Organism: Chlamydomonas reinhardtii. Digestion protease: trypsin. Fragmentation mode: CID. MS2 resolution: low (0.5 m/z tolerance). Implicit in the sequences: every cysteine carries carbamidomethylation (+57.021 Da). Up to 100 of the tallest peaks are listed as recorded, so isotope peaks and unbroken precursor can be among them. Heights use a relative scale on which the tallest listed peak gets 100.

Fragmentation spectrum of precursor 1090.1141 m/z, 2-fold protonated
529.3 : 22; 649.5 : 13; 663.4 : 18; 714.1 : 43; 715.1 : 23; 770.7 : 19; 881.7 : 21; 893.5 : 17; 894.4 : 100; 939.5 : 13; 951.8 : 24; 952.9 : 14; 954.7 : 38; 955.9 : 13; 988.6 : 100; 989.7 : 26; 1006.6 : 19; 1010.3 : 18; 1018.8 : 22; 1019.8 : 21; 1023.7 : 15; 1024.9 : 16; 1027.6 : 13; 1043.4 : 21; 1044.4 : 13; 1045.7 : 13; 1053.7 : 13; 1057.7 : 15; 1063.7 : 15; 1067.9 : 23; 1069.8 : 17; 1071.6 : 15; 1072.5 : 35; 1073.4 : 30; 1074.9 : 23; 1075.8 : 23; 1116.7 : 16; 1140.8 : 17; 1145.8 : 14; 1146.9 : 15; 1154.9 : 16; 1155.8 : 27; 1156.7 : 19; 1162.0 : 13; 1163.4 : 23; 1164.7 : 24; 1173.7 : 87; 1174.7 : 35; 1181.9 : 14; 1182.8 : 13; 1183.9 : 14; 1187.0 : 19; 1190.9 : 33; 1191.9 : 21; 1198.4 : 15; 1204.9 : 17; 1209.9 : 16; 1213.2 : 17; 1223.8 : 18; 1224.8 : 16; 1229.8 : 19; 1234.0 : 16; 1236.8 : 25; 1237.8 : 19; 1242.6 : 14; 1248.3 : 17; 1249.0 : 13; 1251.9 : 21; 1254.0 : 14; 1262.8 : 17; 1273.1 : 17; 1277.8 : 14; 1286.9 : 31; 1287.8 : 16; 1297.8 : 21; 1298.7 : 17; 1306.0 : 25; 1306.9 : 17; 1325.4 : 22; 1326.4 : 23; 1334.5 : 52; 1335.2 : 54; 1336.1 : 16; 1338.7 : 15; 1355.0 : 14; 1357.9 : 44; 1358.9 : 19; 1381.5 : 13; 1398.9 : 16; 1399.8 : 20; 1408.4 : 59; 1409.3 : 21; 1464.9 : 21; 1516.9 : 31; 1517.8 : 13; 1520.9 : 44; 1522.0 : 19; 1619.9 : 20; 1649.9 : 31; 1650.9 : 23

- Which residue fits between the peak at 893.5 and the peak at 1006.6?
  The gap is 113.1, which matches leucine or isoleucine (L/I), residue mass 113.1.

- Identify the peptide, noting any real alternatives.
  EIGFIVYALGKPLDQFLQK
Probability correct: 99%
Other candidates: none close

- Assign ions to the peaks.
  663.4,y(5)
893.5,b(8)
988.6,y(8)
989.7,y(8) isotope
1006.6,b(9)
1116.7,y(9)
1173.7,y(10)
1174.7,y(10) isotope
1286.9,y(11)
1287.8,y(11) isotope
1357.9,y(12)
1358.9,y(12) isotope
1516.9,b(14)
1517.8,b(14) isotope
1520.9,y(13)
1522.0,y(13) isotope
1619.9,y(14)

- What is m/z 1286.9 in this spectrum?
  The m/z 1286.9 peak is y(11), meaning the last 11 residues (LGKPLDQFLQK), charge 1+.